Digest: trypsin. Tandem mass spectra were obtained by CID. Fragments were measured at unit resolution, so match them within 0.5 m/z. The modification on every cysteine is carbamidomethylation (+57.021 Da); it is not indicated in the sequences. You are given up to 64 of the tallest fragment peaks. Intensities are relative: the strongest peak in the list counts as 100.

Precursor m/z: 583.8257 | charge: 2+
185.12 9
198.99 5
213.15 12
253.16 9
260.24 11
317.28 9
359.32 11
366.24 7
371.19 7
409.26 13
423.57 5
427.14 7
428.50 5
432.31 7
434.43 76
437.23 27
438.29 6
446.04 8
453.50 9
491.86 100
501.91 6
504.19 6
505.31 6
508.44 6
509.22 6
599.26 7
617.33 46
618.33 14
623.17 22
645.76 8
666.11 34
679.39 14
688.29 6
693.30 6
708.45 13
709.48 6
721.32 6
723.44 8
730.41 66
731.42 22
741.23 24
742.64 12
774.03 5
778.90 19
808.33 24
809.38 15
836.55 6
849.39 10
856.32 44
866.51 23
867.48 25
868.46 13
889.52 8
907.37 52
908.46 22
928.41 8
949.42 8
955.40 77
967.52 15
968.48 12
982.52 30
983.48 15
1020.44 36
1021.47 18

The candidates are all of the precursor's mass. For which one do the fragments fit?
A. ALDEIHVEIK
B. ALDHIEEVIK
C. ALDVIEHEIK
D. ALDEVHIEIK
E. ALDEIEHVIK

Option B, ALDHIEEVIK.

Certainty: confident
Peak assignments: 185.12 -> b2; 260.24 -> y2; 359.32 -> y3; 409.26 -> a4; 434.43 -> y7^2; 437.23 -> b4; 438.29 -> b4+i; 491.86 -> y8^2; 599.26 -> y5-18; 617.33 -> y5; 618.33 -> y5+i; 679.39 -> b6; 730.41 -> y6; 731.42 -> y6+i; 808.33 -> b7; 809.38 -> b7+i; 867.48 -> y7; 868.46 -> y7+i; 889.52 -> b8-18; 907.37 -> b8; 908.46 -> b8+i; 982.52 -> y8; 983.48 -> y8+i; 1020.44 -> b9; 1021.47 -> b9+i